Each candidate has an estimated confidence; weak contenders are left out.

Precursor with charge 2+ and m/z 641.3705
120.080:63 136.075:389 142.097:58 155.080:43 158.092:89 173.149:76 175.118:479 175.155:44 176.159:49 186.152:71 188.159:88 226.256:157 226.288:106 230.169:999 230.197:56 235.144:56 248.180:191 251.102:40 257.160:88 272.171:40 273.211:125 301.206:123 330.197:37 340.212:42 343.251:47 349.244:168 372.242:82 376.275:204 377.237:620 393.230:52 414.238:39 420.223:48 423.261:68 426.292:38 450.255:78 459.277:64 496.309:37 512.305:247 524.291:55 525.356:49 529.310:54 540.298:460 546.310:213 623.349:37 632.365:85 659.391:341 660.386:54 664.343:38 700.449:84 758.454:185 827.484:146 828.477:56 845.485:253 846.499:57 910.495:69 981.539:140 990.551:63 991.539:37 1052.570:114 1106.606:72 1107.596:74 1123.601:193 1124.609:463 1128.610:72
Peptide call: [TMT6plex]-AASSLVSYVR, probability 0.99
Calculated monoisotopic mass: 1280.7291 Da; Precursor error: -2.1 ppm; Cleavages seen: 8 of 9; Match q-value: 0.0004; Taxon: Homo sapiens; Observed mass: 1280.726 Da; Residues the ladder does not order: Y8-V9
Explained peaks:
mz,ion
136.08,Imm-Y
158.09,y1-NH3+
175.12,y1+
230.17,tag ion
257.16,y2-NH3+
273.21,a1+
301.21,b1+
372.24,b2+
420.22,y3-NH3+
459.28,b3+
524.29,y4+
546.31,b4+
623.35,y5+
632.37,prec-H2O++
659.39,b5+
758.45,b6+
827.48,b7-H2O+
845.49,b7+
910.50,y8+
981.54,y9+
990.55,b8-H2O+

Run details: The biological source of the sample is Homo sapiens. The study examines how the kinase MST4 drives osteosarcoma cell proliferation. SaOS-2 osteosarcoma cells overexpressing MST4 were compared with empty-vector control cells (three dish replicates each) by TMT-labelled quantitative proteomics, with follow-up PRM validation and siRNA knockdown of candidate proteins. Recorded for this sample: strain: SaOS-2; material: osteosarcoma cells; tmt mix: MST4 overexpression and empty vector control, three replicates each. The protease here was trypsin. Fragmentation by HCD; spectra measured on Orbitrap Fusion.